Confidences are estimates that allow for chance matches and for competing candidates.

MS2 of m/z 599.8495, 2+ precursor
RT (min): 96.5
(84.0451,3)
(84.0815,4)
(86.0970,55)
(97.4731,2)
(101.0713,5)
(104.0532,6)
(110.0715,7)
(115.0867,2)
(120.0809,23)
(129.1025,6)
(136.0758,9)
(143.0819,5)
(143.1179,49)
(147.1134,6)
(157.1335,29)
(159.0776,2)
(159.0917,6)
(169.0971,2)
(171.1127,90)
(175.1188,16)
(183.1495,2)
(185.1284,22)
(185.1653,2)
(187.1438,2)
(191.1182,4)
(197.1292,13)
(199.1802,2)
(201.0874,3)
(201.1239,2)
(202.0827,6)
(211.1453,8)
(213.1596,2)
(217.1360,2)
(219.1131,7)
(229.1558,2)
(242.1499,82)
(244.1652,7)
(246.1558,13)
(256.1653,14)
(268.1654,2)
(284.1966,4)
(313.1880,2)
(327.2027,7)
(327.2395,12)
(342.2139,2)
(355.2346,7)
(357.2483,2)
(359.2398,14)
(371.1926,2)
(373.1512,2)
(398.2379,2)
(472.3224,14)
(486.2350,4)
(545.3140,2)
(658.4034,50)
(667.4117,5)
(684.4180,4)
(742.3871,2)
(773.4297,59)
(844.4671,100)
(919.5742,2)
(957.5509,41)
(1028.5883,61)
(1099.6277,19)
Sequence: VAALADWLIAR
Conf.: 99%
Could also be: none close
Precursor error: -2.1 ppm; Measured neutral mass: 1197.684 Da; Residues whose order the peaks leave open: none
Fragment ions: y7 844.4671 | b2 171.1127 | b3 242.1499 | y9 1028.5883 | y6 773.4297 | imm. L/I 86.0970 | y5 658.4034 | a2 143.1179 | y8 957.5509 | internal-AL-CO 157.1335 | internal-AL 185.1284 | y10 1099.6277 | y1 175.1188 | y3 359.2398 | internal-AAL 256.1653 | y4 472.3224 | y2 246.1558 | a4 327.2395 | internal-AALA 327.2027 | b4 355.2346 | imm. W 159.0917 | internal-AA 143.0819 | internal-LADW 486.2350 | internal-ALAD 371.1926 | y3-NH3 342.2139 | internal-AA-CO 115.0867 | internal-ADW 373.1512

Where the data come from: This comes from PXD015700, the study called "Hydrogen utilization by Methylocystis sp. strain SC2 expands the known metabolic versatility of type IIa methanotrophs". The biological material was derived from Methylocystis hydrogenophila. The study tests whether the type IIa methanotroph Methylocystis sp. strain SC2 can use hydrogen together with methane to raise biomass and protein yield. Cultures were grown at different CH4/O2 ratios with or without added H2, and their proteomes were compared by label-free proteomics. Sample details: strain: SC2; material: cells. The proteins underwent trypsin digestion. MS used: Q Exactive.